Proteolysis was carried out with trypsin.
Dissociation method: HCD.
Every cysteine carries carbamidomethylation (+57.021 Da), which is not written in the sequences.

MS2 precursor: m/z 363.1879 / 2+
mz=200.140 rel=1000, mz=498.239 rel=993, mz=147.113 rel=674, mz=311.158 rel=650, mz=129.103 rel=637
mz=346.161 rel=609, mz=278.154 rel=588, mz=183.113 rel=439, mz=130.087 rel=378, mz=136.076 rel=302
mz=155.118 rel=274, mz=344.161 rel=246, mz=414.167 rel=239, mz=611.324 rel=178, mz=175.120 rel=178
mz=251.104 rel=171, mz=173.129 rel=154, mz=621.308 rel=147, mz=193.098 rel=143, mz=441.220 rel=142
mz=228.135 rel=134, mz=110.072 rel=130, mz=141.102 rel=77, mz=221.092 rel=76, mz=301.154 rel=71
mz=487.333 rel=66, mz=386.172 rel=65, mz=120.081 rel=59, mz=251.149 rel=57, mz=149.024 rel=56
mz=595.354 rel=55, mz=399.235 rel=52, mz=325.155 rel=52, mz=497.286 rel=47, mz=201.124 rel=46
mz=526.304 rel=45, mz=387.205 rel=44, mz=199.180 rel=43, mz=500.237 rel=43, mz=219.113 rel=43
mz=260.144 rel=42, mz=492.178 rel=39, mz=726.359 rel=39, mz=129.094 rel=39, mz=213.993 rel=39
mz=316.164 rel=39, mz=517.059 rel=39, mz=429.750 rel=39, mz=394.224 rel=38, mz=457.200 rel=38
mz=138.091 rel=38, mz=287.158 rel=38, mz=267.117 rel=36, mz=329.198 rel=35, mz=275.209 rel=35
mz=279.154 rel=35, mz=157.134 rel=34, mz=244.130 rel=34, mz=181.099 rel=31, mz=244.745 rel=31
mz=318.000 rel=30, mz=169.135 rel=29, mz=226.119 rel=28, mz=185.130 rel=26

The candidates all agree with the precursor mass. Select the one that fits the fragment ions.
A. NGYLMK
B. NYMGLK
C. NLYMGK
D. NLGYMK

D, NLGYMK.

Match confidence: high, 99%
Peak identities:
- 129.103: y1-H2O
- 130.087: y1-NH3
- 136.076: immonium Y
- 147.113: y1
- 193.098: internal-GY-CO
- 200.140: a2
- 221.092: internal-GY
- 228.135: b2
- 260.144: y2-H2O
- 278.154: y2
- 441.220: y3
- 498.239: y4
- 611.324: y5